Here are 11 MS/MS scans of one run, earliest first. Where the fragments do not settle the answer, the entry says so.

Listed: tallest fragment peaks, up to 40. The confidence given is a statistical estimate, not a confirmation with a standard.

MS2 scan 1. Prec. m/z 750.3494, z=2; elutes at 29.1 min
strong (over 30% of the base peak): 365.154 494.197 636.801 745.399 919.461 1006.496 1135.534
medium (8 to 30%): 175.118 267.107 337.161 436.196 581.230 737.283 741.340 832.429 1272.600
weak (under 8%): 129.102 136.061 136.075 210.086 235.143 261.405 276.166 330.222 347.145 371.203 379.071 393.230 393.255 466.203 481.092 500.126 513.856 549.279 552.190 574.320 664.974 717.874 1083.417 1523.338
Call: (fo)-AQHESSSPVLC(cam)TR
Probability correct: 0.90
Theoretical neutral mass: 1498.6834 Da; Precursor error: +0.5 ppm; Cleavages seen: 10 of 12; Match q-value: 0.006; Order taken from the database: A1-Q2, P8-V9
Annotation: 175.118 -> y1, 210.086 -> b2-H2O, 267.107 -> internal HE, 276.166 -> y2, 337.161 -> a3, 347.145 -> b3-H2O, 365.154 -> b3, 436.196 -> y3, 466.203 -> a4, 494.197 -> b4, 549.279 -> y4, 581.230 -> b5, 636.801 -> y11 2+, 737.283 -> b7-H2O, 741.340 -> parent-H2O 2+, 745.399 -> y6, 832.429 -> y7, 919.461 -> y8, 1006.496 -> y9, 1135.534 -> y10, 1272.600 -> y11

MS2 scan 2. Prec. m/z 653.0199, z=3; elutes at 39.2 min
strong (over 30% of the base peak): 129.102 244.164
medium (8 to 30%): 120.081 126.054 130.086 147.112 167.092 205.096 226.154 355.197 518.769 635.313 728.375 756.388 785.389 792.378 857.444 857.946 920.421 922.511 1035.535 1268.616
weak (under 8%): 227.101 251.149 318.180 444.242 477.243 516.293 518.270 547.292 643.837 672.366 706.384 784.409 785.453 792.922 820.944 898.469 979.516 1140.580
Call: FGIKPEIHHIFH(cam)AEPK
Probability correct: 0.70
Annotation: 120.081 -> imm. F, 129.102 -> y1-H2O, 130.086 -> y1-NH3, 147.112 -> y1, 205.096 -> b2, 226.154 -> y2-H2O, 227.101 -> internal PE, 244.164 -> y2, 251.149 -> internal IH, 318.180 -> b3, 355.197 -> y3-H2O, 444.242 -> y4, 477.243 -> internal PEIH, 518.270 -> y8 2+, 547.292 -> y13 3+, 672.366 -> b6, 756.388 -> y12 2+, 784.409 -> b13-NH3 2+, 785.389 -> y6, 785.453 -> b7, 792.922 -> b13 2+, 857.444 -> b14 2+, 857.946 -> b14 2+ M+1, 898.469 -> y7, 922.511 -> b8, 1035.535 -> y8

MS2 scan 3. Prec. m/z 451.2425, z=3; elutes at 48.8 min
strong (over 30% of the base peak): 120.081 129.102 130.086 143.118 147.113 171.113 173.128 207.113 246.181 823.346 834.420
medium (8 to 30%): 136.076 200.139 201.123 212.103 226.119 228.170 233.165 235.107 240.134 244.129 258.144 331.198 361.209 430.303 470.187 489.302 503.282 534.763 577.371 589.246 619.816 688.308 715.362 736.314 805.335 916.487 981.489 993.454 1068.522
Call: IGLSFTT(fo)DKDVK
Probability correct: 0.70
Also possible: IGLSFT(fo)TDKDVK - 0.20
The site of the modification is ambiguous.
Annotation under the best match: 120.081 -> imm. F, 129.102 -> y1-H2O, 130.086 -> y1-NH3, 143.118 -> a2, 147.113 -> y1, 171.113 -> b2, 173.128 -> internal LS-CO, 201.123 -> internal LS, 207.113 -> internal SF-CO, 228.170 -> y2-H2O, 235.107 -> internal SF, 240.134 -> internal GLS-H2O, 244.129 -> internal DK, 246.181 -> y2, 258.144 -> internal GLS, 361.209 -> y3, 489.302 -> y4, 534.763 -> y9 2+, 619.816 -> y11 2+, 715.362 -> y6-H2O, 834.420 -> y7, 981.489 -> y8, 1068.522 -> y9

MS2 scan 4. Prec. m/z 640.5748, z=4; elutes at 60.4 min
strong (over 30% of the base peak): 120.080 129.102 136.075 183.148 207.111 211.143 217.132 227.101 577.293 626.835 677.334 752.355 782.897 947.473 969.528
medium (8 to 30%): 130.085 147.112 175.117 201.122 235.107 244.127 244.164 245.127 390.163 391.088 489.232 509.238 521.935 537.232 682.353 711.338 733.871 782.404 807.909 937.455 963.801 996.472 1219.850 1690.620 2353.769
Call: SKPEYFPFPIYDKPSSVSNTQK
Probability correct: 0.90
Theoretical neutral mass: 2558.2693 Da; Precursor error: +0.3 ppm; Cleavages seen: 7 of 21; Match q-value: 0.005; Specificity: one end was not made by the enzyme; Order taken from the database: S1-F6, P7-F8, Y11-K13, P14-V17, S18-Q21
Annotation: 120.080 -> imm. F, 129.102 -> y1-H2O, 130.085 -> y1-NH3, 136.075 -> imm. Y, 147.112 -> y1, 390.163 -> internal PEY, 489.232 -> internal PIYD, 521.935 -> y14 3+, 537.232 -> internal PEYF, 577.293 -> y5, 677.334 -> y12 2+, 733.871 -> y13 2+, 752.355 -> b6, 782.404 -> y14 2+, 947.473 -> y9, 996.472 -> b8

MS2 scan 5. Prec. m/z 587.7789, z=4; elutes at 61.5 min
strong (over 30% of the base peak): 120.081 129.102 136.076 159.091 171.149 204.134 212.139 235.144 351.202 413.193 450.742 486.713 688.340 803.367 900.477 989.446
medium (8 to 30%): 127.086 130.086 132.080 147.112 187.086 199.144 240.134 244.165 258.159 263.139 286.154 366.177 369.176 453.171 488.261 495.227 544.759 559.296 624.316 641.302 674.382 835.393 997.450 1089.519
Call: FQHIDQNNYVVWDEAHFGK via the M+1 peak
Probability correct: 0.99
Theoretical neutral mass: 2346.0818 Da; Cleavages seen: 12 of 18; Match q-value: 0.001; Order taken from the database: F1-H3, I4-D5, Q6-N8, Y9-V10
Annotation: 120.081 -> imm. F, 129.102 -> y1-H2O, 130.086 -> y1-NH3, 136.076 -> imm. Y, 147.112 -> y1, 159.091 -> imm. W, 171.149 -> internal VV-CO, 199.144 -> internal VV, 204.134 -> y2, 235.144 -> internal YV-CO, 258.159 -> internal VW-CO, 263.139 -> internal YV, 286.154 -> internal VW, 351.202 -> y3, 366.177 -> internal HID, 413.193 -> b3, 453.171 -> internal DEAH, 486.713 -> y8-NH3 2+, 488.261 -> y4, 495.227 -> y8 2+, 544.759 -> y9 2+, 559.296 -> y5, 641.302 -> b5, 688.340 -> y6, 803.367 -> y7, 989.446 -> y8, 997.450 -> b8

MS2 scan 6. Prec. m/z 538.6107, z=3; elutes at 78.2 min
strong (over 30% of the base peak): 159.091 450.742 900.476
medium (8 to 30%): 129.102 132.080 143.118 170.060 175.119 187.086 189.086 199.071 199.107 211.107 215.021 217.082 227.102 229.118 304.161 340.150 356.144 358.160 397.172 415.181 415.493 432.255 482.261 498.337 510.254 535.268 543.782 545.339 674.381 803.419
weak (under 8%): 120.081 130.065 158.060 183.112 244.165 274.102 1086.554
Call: (fo)-ISEGIWPEEIKER
Probability correct: 0.75
Also possible: IS(fo)EGIWPEEIKER - 0.10
The site of the modification is ambiguous.
Annotation under the best match: 159.091 -> imm. W, 175.119 -> y1, 189.086 -> internal SE-CO, 199.071 -> internal SE-H2O, 199.107 -> internal PE-CO, 211.107 -> b2-H2O, 217.082 -> internal SE, 227.102 -> internal PE, 229.118 -> b2, 274.102 -> internal SEG, 304.161 -> y2, 340.150 -> b3-H2O, 356.144 -> internal PEE, 358.160 -> b3, 397.172 -> b4-H2O, 415.181 -> b4, 432.255 -> y3, 450.742 -> y7 2+, 510.254 -> b5-H2O, 535.268 -> y8-NH3 2+, 543.782 -> y8 2+, 545.339 -> y4, 674.381 -> y5, 803.419 -> y6, 900.476 -> y7, 1086.554 -> y8

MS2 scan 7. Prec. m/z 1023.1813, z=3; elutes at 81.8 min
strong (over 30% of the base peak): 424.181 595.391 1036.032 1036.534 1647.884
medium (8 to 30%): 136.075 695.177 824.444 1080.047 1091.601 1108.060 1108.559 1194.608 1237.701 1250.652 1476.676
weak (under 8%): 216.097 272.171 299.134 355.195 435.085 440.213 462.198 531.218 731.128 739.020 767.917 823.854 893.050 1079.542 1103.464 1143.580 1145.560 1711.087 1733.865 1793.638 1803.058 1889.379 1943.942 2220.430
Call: QSTYSLTAGSPPNDPSTLASPFHDPILPR via the M+1 peak
Probability correct: 0.90
Theoretical neutral mass: 3065.5094 Da; Cleavages seen: 10 of 28; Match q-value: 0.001; Order taken from the database: Q1-S2, T3-S5, L6-T7, P11-D14, P15-S20, P21-D24, P25-L27, P28-R29
Annotation: 136.075 -> imm. Y, 216.097 -> b2, 272.171 -> y2, 299.134 -> b3-H2O, 424.181 -> internal PPND, 462.198 -> b4-H2O, 595.391 -> y5, 824.444 -> y15 2+, 1036.032 -> y19 2+, 1036.534 -> y19 2+ M+1, 1079.542 -> y20 2+, 1080.047 -> y20 2+ M+1, 1091.601 -> y9, 1108.060 -> y21 2+, 1108.559 -> y21 2+ M+1, 1143.580 -> y22 2+, 1250.652 -> y24 2+, 1647.884 -> y15

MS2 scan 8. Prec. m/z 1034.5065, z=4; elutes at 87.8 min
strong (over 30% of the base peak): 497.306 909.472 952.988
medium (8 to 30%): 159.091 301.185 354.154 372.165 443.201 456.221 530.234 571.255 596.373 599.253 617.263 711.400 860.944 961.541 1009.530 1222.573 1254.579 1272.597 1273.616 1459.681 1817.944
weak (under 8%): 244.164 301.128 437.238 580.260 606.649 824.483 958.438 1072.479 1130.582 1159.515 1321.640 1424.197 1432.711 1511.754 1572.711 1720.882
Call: SFHASSPPFNSIWNSNTNQLSPPLEEQYHLDVPVGPK via the M+1 peak
Probability correct: 0.90
Theoretical neutral mass: 4132.9919 Da; Cleavages seen: 21 of 36; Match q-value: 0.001; Order taken from the database: S1-H3, P7-F9, W13-N14, S15-T17, N18-Q19, P23-Y28, P33-V34, P36-K37
Annotation: 159.091 -> imm. W, 244.164 -> y2, 301.128 -> internal WN, 301.185 -> y3, 354.154 -> b3-H2O, 372.165 -> b3, 437.238 -> internal PPLE, 443.201 -> b4, 456.221 -> internal PPFN, 497.306 -> y5, 530.234 -> b5, 571.255 -> b11-H2O 2+, 580.260 -> b11 2+, 596.373 -> y6, 599.253 -> b6-H2O, 606.649 -> y16 3+, 617.263 -> b6, 711.400 -> y7, 824.483 -> y8, 860.944 -> y15 2+, 909.472 -> y16 2+, 952.988 -> y17 2+, 958.438 -> b9, 961.541 -> y9, 1009.530 -> y18 2+, 1072.479 -> b10, 1130.582 -> y20 2+, 1159.515 -> b11, 1254.579 -> b12-H2O, 1272.597 -> b12, 1572.711 -> b14, 1720.882 -> y15, 1817.944 -> y16

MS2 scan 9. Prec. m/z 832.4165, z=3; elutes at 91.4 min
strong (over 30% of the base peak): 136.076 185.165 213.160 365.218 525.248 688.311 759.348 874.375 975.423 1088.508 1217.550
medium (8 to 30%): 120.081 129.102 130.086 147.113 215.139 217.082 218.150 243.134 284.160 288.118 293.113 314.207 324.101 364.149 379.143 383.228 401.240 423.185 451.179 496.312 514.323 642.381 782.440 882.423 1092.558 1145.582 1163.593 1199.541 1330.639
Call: VITSLQGTYEAIEITDAYC(cam)FAK via the M+2 peak
Probability correct: 0.99
Theoretical neutral mass: 2492.2145 Da; Cleavages seen: 17 of 21; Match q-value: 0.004; Order taken from the database: V1-I2, G7-E10
Annotation: 120.081 -> imm. F, 129.102 -> y1-H2O, 130.086 -> y1-NH3, 136.076 -> imm. Y, 147.113 -> y1, 185.165 -> a2, 213.160 -> b2, 215.139 -> internal IT, 217.082 -> internal TD, 218.150 -> y2, 243.134 -> internal IE, 288.118 -> internal TDA, 293.113 -> internal YE, 314.207 -> b3, 324.101 -> internal YC(cam), 364.149 -> internal YEA, 365.218 -> y3, 379.143 -> internal C(cam)FA, 383.228 -> b4-H2O, 401.240 -> b4, 451.179 -> internal GTYE, 496.312 -> b5-H2O, 514.323 -> b5, 525.248 -> y4, 642.381 -> b6, 688.311 -> y5, 759.348 -> y6, 782.440 -> b8-H2O, 874.375 -> y7, 975.423 -> y8, 1088.508 -> y9, 1092.558 -> b10, 1145.582 -> b11-H2O, 1163.593 -> b11, 1199.541 -> y10-H2O, 1217.550 -> y10, 1330.639 -> y11

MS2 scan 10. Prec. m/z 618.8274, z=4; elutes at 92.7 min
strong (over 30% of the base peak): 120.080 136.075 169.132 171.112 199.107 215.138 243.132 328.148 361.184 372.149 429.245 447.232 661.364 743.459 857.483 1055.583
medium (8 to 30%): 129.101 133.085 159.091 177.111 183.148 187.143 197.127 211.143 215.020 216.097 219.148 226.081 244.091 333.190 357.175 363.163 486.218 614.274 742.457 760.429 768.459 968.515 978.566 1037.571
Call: IENEQVETNFVLPTPVTLNWK via the M+1 peak
Probability correct: 0.98
Theoretical neutral mass: 2470.2744 Da; Cleavages seen: 10 of 20; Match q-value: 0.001; Order taken from the database: I1-E2, V6-L12, P13-T14, T17-L18, W20-K21
Annotation: 120.080 -> imm. F, 129.101 -> y1-H2O, 159.091 -> imm. W, 169.132 -> internal PV-CO, 171.112 -> internal PT-CO, 183.148 -> internal LP-CO, 197.127 -> internal PV, 199.107 -> internal PT, 211.143 -> internal LP, 215.138 -> a2, 216.097 -> internal TN, 226.081 -> internal EN-H2O, 243.132 -> b2, 244.091 -> internal EN, 333.190 -> y2, 357.175 -> b3, 361.184 -> internal NFV, 363.163 -> internal TNF, 372.149 -> internal NEQ, 429.245 -> y7 2+, 447.232 -> y3, 486.218 -> b4, 614.274 -> b5, 661.364 -> y5, 760.429 -> y6, 857.483 -> y7, 1037.571 -> y9-H2O, 1055.583 -> y9

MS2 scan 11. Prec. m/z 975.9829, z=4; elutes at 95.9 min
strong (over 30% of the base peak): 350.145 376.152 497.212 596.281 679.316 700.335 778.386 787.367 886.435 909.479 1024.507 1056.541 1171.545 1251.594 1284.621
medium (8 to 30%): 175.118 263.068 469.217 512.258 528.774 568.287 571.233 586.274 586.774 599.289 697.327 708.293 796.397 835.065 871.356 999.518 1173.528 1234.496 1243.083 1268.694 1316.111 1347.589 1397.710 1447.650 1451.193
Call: Q(deam)THFVTVLDMLLPEGATDHYFTDLVGLVSTSHAER
Probability correct: 0.90
Theoretical neutral mass: 3899.9040 Da; Precursor error: -0.4 ppm; Cleavages seen: 10 of 34; Order taken from the database: Q1-L12, P13-D23, L24-V25, H32-E34
Annotation: 175.118 -> y1, 350.145 -> b3-H2O, 497.212 -> b4-H2O, 512.258 -> y4, 528.774 -> y10 2+, 571.233 -> internal PEGATD, 596.281 -> b5-H2O, 599.289 -> y5, 697.327 -> b6-H2O, 700.335 -> y6, 787.367 -> y7, 796.397 -> b7-H2O, 886.435 -> y8, 909.479 -> b8-H2O, 999.518 -> y9, 1024.507 -> b9-H2O, 1056.541 -> y10, 1243.083 -> y23-NH3 2+, 1251.594 -> y23 2+, 1268.694 -> y12

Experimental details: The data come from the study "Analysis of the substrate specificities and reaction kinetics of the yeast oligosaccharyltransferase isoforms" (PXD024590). Sample species: Saccharomyces cerevisiae. Sample details: strain: BY4742 derivative; material: purified oligosaccharyltransferase complex; genotype: OST3 complex only (ost6 deletion, OST3 overexpression, OST4-1D4 tag); extract: tryptic peptides, EndoH deglycosylated. The enzyme used for digestion was trypsin. Data were collected with HCD fragmentation on Q Exactive.